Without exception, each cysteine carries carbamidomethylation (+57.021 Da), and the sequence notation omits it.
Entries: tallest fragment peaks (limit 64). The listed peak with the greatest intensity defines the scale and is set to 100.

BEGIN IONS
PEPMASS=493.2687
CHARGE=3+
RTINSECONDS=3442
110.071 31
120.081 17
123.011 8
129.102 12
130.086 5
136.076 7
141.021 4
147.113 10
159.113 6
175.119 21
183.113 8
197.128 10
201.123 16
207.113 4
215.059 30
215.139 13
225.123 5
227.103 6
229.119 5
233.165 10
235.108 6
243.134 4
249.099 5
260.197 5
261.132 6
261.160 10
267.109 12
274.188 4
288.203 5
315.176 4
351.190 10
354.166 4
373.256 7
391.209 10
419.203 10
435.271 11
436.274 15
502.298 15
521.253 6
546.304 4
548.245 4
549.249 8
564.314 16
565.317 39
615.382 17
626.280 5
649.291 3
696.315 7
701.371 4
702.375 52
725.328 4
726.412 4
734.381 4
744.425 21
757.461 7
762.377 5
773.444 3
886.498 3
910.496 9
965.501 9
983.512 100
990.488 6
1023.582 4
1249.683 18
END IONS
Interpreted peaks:
147.113 → y1+ +K
260.197 → y2+ +I
773.444 → y7+
910.496 → y8+ +H
1023.582 → y9+ +I
1249.683 → y11+ +PE
229.119 → b2+ +EV
990.488 → b9+
129.102 → y1-H2O+
130.086 → y1-NH3+
201.123 → a2+
110.071 → H immonium
Candidate: EVPEIHDGLVEIK
Probability correct: 0.90
PTMs: none; Theoretical neutral mass: 1476.7824 Da; Mass error: +1.3 ppm; Intensity explained: 17%; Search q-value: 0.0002; Peptide ends: one end was not made by the enzyme

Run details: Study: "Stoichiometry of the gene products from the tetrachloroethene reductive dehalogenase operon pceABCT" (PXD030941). Protease for the digest: trypsin. Spectrometer: Orbitrap Exploris 480.